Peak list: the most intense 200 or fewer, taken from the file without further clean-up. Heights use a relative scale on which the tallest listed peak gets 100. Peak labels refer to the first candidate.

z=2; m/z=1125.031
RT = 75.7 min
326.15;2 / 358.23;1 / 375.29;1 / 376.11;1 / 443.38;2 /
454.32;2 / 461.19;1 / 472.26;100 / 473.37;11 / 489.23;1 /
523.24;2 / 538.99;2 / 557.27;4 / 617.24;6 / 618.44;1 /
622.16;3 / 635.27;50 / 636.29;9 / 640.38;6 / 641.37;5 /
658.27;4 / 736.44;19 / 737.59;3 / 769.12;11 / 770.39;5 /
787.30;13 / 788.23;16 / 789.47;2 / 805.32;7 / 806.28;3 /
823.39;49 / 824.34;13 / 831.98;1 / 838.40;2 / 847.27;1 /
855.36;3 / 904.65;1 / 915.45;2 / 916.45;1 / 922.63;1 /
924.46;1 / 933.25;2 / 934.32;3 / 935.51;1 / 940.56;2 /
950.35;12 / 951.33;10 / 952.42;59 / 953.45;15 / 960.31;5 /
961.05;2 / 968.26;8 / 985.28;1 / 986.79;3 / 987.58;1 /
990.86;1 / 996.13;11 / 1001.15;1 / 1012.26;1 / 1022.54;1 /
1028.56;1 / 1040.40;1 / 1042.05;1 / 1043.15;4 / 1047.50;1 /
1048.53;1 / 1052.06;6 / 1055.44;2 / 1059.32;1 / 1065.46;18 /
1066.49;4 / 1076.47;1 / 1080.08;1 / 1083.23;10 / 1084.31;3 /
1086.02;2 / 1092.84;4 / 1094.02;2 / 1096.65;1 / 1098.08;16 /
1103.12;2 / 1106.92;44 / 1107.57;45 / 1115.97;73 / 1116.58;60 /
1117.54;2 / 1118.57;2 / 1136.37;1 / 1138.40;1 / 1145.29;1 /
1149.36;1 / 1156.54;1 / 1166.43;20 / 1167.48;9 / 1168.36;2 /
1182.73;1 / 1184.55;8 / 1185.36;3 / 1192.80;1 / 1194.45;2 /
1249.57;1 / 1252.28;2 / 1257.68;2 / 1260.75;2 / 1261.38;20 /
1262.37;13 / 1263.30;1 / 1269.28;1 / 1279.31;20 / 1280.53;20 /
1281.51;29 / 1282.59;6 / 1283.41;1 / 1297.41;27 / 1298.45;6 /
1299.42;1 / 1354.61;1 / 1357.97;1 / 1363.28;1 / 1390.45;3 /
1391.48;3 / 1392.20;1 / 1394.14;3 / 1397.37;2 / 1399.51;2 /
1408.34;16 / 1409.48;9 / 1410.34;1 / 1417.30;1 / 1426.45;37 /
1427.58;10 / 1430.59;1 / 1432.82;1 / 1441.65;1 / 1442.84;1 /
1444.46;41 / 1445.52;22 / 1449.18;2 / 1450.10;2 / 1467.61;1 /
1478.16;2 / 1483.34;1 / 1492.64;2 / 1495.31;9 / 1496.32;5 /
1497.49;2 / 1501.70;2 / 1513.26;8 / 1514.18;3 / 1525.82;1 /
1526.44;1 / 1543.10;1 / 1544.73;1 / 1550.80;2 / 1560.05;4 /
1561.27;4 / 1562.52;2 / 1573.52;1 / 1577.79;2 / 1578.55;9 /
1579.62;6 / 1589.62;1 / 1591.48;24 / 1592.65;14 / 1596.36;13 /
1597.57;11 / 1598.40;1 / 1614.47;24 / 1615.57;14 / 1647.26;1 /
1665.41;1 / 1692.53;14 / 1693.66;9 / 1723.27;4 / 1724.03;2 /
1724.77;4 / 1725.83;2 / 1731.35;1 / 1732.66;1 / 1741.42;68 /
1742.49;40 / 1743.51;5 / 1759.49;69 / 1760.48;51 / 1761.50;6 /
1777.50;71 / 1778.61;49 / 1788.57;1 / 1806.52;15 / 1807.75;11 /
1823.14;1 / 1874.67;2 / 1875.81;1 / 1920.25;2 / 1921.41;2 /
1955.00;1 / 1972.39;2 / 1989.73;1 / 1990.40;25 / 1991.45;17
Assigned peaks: [(472.26, "y4"), (473.37, "y4 iso1"), (538.99, "b5-H2O"), (557.27, "b5"), (617.24, "y5-H2O"), (635.27, "y5"), (636.29, "y5 iso1"), (658.27, "b6"), (736.44, "y6"), (737.59, "y6 iso1"), (787.30, "b7-H2O"), (788.23, "b7-NH3"), (823.39, "y7"), (824.34, "y7 iso1"), (934.32, "y8-H2O"), (935.51, "y8-H2O iso1"), (950.35, "b8-H2O"), (952.42, "y8"), (953.45, "y8 iso1"), (960.31, "y16++"), (968.26, "b8"), (996.13, "y17++"), (1065.46, "y9"), (1066.49, "y9 iso1"), (1083.23, "b9"), (1084.31, "b9 iso1"), (1115.97, "parent-H2O++"), (1166.43, "y10"), (1167.48, "y10 iso1"), (1184.55, "b10"), (1185.36, "b10 iso1"), (1279.31, "b11-H2O"), (1281.51, "y11"), (1282.59, "y11 iso1"), (1297.41, "b11"), (1298.45, "b11 iso1"), (1408.34, "b12-H2O"), (1426.45, "b12"), (1427.58, "b12 iso1"), (1444.46, "y12"), (1445.52, "y12 iso1"), (1591.48, "y13"), (1592.65, "y13 iso1"), (1614.47, "b14"), (1615.57, "b14 iso1"), (1692.53, "y14"), (1693.66, "y14 iso1"), (1759.49, "b15-H2O"), (1760.48, "b15-H2O iso1"), (1777.50, "b15"), (1778.61, "b15 iso1"), (1806.52, "y15"), (1874.67, "b16"), (1875.81, "b16 iso1")]
What it could be:
1. EEALNTFYDTIESTYPDIK | confident
Modifications: none
Elemental formula: C101H149N21O37
Calculated mass: 2248.0423 Da
Intensity explained: 62%
Cleavages seen: 15 of 18
From protein: Multiple sugar transport system substrate-binding protein (SAMN02745229_02958, A0A1M6AGV5)
Residues: 444-462
Measured neutral mass: 2248.047 Da

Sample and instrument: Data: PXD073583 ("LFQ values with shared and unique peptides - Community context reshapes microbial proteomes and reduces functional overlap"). Sample details: medium: YCFA medium. Peptides were produced with trypsin as the protease. Fragmentation mode: CID. Fragment masses are of low resolution, good to about 0.5 m/z.